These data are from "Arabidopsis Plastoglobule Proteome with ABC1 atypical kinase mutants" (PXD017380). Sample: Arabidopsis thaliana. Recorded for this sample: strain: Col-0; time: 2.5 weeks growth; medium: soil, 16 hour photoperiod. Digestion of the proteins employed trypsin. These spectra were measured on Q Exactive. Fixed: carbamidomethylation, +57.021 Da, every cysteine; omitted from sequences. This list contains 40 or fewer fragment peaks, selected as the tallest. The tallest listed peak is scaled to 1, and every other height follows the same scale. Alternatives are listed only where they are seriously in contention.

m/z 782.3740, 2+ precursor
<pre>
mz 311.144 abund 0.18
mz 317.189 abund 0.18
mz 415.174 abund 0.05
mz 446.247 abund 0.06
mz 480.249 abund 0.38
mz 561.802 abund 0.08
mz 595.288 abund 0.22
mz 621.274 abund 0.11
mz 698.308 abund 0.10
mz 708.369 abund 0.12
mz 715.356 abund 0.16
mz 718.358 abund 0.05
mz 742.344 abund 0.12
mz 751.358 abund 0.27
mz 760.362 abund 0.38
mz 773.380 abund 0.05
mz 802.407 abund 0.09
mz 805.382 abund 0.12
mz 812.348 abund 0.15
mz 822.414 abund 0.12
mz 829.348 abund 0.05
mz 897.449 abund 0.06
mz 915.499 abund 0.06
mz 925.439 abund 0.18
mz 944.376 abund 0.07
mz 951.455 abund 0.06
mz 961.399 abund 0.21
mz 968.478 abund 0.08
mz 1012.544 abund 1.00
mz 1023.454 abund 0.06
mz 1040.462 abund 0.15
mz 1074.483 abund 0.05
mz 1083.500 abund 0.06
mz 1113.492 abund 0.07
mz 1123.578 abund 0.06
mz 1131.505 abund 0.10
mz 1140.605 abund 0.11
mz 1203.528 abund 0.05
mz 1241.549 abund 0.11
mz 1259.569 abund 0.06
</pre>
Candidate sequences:
#1 LFQTIDNLDYAAR plus an aluminium ion in place of three protons (+23.958 Da), site not determined (prob. 90%)
Observed mass: 1562.733 Da
Annotation:
317.189  y3
595.288  y5
708.369  y6
822.414  y7
961.399  y8
1074.483  y9
742.344  b6
805.382  y7-NH3
944.376  y8-NH3
951.455  b8-H2O
773.380  parent-H2O++